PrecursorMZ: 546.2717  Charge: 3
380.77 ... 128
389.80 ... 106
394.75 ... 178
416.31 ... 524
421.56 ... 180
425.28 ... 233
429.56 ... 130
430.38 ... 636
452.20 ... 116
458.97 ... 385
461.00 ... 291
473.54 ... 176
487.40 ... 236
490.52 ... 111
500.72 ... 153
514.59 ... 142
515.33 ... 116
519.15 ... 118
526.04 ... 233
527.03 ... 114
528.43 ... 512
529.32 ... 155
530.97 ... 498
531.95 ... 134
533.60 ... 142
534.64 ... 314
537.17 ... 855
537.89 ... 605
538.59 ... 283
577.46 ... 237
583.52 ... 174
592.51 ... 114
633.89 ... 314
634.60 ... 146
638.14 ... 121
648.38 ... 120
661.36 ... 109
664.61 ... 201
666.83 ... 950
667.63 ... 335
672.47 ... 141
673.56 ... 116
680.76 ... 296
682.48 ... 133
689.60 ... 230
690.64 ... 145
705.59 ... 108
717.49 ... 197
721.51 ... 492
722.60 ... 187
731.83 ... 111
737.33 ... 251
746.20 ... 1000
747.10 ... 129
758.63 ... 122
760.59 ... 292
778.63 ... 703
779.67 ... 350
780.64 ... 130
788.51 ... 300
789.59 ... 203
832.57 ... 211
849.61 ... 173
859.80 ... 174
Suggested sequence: SKDEAWAAGGSGM(ox)LLK - firm
Mods: oxidation on M13 | Elemental formula: C70H113N19O24S | Intensity explained: 38% | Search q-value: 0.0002
Peak identities:
746.20 → b15²⁺
778.63 → y8
430.38 → b8²⁺
530.97 → b11²⁺
721.51 → y7
458.97 → b9²⁺
779.67 → y8 M+1
788.51 → b7
461.00 → y10²⁺
577.46 → y5
487.40 → b10²⁺
425.28 → y9²⁺
689.60 → b14²⁺
664.61 → y6
717.49 → b6
722.60 → y7 M+1
849.61 → y9
389.80 → y8²⁺

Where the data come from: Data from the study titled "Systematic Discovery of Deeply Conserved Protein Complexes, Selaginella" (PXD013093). Organism: Selaginella moellendorffii. Sample conditions: run type: fraction series; material: green tissue; extract: native protein extract, size exclusion chromatography; fraction: SEC fraction 12. Digestion of the proteins employed trypsin. The mass spectrometer was Orbitrap Fusion Lumos. Expect fragment mass errors of up to 0.5 m/z.